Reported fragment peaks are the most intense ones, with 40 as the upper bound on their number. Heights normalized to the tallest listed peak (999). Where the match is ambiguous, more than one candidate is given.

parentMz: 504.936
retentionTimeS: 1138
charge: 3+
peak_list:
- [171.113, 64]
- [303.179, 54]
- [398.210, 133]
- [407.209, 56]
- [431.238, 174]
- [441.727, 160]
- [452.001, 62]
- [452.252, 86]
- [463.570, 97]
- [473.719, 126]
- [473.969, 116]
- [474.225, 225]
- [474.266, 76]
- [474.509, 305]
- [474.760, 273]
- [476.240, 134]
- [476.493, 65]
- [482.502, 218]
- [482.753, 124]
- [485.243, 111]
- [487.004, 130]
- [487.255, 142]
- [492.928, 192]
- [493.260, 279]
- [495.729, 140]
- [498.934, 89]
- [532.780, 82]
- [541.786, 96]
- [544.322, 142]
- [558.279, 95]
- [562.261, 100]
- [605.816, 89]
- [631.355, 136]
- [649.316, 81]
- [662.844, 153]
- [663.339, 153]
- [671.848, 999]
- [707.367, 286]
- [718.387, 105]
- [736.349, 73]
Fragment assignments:
* 303.179 = y2 +QR
* 431.238 = y3 +Q
* 544.322 = y4 +L
* 631.355 = y5 +S
* 718.387 = y6 +S
* 558.279 = y10 2+
* 671.848 = y12 2+ +AR
* 707.367 = y13 2+ +A
* 171.113 = b2 +VA
* 398.210 = b8 2+
* 441.727 = b9 2+ +S
* 485.243 = b10 2+ +S
* 541.786 = b11 2+ +L
* 605.816 = b12 2+ +Q
* 662.844 = y12-H2O 2+
* 663.339 = y12-NH3 2+
* 476.240 = b10-H2O 2+
* 532.780 = b11-H2O 2+
* 498.934 = p-H2O 3+
First choice: VAARPGDQSSLQQR [confident]
PTMs: none; Molecular formula: C61H105N23O22; Monoisotopic mass: 1511.7805 Da; Backbone bonds with an ion: 8 of 13; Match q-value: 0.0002; Protein's organism: Mus musculus; Measured neutral mass: 1511.786 Da; Residues the ladder does not order: A3-R4, P5-Q8, Q13-R14

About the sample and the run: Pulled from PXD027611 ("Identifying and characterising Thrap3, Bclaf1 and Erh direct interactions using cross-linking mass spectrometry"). Organism of origin: Mus musculus. Sample conditions: strain: mouse embryonic stem cells; material: nuclear extract; treatment: DSSO cross-linking; extract: anti-ARID1A immunoprecipitation, high-pH reversed-phase fractionated. Digestion enzyme: trypsin. Instrument and fragmentation method: Orbitrap Fusion Lumos, CID.